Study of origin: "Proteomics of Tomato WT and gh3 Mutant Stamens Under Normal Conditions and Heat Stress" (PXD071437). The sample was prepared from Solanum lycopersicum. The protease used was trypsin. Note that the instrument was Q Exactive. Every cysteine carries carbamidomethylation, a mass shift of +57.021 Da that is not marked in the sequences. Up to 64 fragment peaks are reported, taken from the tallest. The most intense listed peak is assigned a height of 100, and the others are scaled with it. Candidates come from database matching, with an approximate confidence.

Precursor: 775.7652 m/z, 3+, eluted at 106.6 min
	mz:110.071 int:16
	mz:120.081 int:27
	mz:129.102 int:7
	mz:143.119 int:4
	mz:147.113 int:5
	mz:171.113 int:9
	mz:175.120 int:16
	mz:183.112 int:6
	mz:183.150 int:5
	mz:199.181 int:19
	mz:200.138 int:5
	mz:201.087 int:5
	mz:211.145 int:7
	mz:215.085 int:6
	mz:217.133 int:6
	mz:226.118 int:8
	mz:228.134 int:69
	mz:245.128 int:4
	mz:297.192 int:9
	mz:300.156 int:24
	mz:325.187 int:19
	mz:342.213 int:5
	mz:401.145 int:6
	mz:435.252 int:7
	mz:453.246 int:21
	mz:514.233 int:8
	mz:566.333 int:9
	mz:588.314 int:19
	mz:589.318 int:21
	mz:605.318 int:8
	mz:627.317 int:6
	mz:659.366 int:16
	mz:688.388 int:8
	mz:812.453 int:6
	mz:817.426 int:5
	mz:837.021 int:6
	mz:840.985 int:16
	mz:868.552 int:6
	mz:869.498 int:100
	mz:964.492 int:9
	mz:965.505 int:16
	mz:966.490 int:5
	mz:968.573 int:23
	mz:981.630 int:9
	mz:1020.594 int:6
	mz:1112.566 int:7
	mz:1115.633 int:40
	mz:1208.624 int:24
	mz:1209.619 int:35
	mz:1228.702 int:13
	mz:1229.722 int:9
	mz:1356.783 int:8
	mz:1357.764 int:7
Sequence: LGEMTIPAGVQIFVPIYIAHR
Posterior probability: 99%
Other possibilities: none close
Chemical formula: C109H173N27O27S; Mass error: +1.0 ppm; Bonds covered: 10 of 20; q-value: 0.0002; Species: Solanum lycopersicum
Marked peaks:
110.071: Imm-H
120.081: Imm-F
143.119: a2
171.113: b2
175.120: y1
183.150: int(IP-28)
200.138: int(VQ-28)
211.145: int(IP)
226.118: int(PAG)
228.134: int(VQ)
300.156: b3
325.187: int(PAGV)
435.252: y7^2
453.246: int(PAGVQ)
514.233: b5-18
566.333: int(PAGVQI)
627.317: b6-18
659.366: y5
840.985: y15^2
869.498: y7
968.573: y8
1115.633: y9
1228.702: y10
1356.783: y11